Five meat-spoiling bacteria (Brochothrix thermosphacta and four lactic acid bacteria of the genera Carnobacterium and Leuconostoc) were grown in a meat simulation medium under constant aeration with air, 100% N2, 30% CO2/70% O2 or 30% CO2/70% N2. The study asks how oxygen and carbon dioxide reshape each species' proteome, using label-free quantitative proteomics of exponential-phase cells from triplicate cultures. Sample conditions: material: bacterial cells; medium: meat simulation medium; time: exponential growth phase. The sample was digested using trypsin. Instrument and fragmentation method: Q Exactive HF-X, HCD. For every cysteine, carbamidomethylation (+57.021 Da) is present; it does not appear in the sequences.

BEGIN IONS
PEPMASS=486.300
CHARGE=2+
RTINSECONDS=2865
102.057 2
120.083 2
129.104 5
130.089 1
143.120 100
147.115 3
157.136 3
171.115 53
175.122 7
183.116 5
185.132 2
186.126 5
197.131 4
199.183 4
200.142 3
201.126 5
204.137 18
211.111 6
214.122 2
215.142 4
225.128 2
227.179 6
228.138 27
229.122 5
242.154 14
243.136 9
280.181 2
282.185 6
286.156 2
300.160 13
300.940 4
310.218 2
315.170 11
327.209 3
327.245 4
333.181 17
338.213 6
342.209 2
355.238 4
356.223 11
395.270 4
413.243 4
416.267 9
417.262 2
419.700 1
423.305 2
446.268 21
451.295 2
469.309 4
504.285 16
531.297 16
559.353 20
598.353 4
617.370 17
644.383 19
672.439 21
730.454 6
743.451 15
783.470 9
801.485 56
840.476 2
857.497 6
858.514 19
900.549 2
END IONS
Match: AVELLLEGK [secure]
Modified residues: none
Molecular formula: C44H78N10O14
Calculated mass: 970.5699 Da
Explained intensity: 65%
Species: Brochothrix thermosphacta
Neutral mass: 970.585 Da
Order not fixed by the main ion series: none
Explained peaks: 102.057 = imm. E, 129.104 = y1-H2O, 130.089 = y1-NH3, 143.120 = a2, 147.115 = y1, 171.115 = b2, 186.126 = y2-H2O, 199.183 = internal LL-CO, 201.126 = internal VE-CO, 204.137 = y2, 211.111 = internal VE-H2O, 215.142 = internal EL-CO, 225.128 = internal EL-H2O, 227.179 = internal LL, 229.122 = internal VE, 243.136 = internal EL, 280.181 = y5++, 300.160 = b3, 315.170 = y3-H2O, 333.181 = y3, 338.213 = internal ELL-H2O, 342.209 = internal VEL, 356.223 = internal ELL, 413.243 = b4, 446.268 = y4, 469.309 = internal ELLL, 559.353 = y5, 672.439 = y6, 783.470 = y7-H2O, 801.485 = y7, 900.549 = y8
Further peaks fit a co-eluting peptide: LNVLDLQR/2 at m/z 485.80, with 175.122 = y1, 228.138 = b2, 327.209 = b3, 416.267 = y3, 531.297 = y4, 644.383 = y5, 743.451 = y6, 857.497 = y7